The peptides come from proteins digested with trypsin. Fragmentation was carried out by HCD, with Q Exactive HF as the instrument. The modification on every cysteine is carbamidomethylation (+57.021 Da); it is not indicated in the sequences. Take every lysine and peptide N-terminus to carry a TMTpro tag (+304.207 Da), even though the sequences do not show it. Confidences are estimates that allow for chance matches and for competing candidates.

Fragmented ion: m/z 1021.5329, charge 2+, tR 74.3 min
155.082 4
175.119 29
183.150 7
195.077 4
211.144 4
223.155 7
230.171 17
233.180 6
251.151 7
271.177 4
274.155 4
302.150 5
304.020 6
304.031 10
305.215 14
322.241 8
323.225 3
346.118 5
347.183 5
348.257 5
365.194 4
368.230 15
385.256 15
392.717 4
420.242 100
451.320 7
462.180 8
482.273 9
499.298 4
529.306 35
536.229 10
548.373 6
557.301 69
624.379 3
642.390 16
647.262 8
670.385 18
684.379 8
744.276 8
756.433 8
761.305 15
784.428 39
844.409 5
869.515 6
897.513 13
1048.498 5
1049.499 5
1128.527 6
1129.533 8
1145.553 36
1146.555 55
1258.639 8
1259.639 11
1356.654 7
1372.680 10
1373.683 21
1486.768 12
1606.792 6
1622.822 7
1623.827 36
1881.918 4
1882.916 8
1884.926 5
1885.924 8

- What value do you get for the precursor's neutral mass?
  (m/z − 1.00728) × 2 = 2041.051 Da.

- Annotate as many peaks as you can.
  y(1) +R: 175.119
y(3) +PL: 385.256
y(4) +N: 499.298
y(6) +GQ: 684.379
y(7) +C: 844.409
y(9) +GF: 1048.498
y(10) +P: 1145.553
y(11) +L: 1258.639
y(12) +N: 1372.680
y(14) +HI: 1622.822
b(1) +D: 420.242
b(2) +H: 557.301
b(3) +I: 670.385
b(4) +N: 784.428
b(5) +L: 897.513
y(2)-NH3: 271.177
y(3)-NH3: 368.230
y(4)-NH3: 482.273
y(10)-NH3: 1128.527
a(2): 529.306
a(3): 642.390
a(4): 756.433
a(5): 869.515
internal-PG: 155.082
internal-LP-CO: 183.150
internal-LP: 211.144
internal-HI-CO: 223.155
internal-HI: 251.151
internal-PGF: 302.150
internal-CGQ: 346.118
internal-HIN: 365.194
internal-PGFC: 462.180
internal-PGFCGQ: 647.262
intact tag: 305.215
y(9) isotope: 1049.499
y(11) isotope: 1259.639

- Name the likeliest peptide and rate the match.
  DHINLPGFCGQNPLR - 0.99

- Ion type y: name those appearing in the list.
  y1, y3, y4, y6, y7, y9, y10, y11, y12 and y14.

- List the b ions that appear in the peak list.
  b1, b2, b3, b4 and b5.